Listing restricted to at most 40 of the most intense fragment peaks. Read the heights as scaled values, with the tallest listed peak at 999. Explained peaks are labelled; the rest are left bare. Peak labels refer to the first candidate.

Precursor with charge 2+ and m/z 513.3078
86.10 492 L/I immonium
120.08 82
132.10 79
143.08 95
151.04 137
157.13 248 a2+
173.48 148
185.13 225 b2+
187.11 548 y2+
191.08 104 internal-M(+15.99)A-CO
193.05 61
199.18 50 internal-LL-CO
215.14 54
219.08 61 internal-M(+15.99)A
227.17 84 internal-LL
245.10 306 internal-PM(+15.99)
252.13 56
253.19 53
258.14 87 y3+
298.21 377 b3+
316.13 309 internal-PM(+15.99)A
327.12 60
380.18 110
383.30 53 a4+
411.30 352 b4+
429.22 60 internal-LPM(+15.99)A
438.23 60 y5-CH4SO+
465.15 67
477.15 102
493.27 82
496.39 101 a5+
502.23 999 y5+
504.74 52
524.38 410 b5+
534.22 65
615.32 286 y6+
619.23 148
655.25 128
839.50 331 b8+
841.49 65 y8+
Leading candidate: ALLLLPM(+15.99)APA
Estimated probability: 0.99
PTMs: oxidation on M7
Calculated mass: 1024.5991 Da
Bonds covered: 6 of 9
Protein: Pituitary adenylate cyclase-activating polypeptide type I receptor (ADCYAP1R1, P41586)
Location: 11-20

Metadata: Sample from Homo sapiens. Sample conditions: run type: fraction series; strain: SK-N-MC expressing HLA-A*02:01; material: cells; health: Ewing sarcoma; treatment: untreated; extract: HLA class I peptides (bb7.2 immunoprecipitation); fraction: 10. The peptides were analyzed without enzymatic digestion. Instrument = Orbitrap Fusion.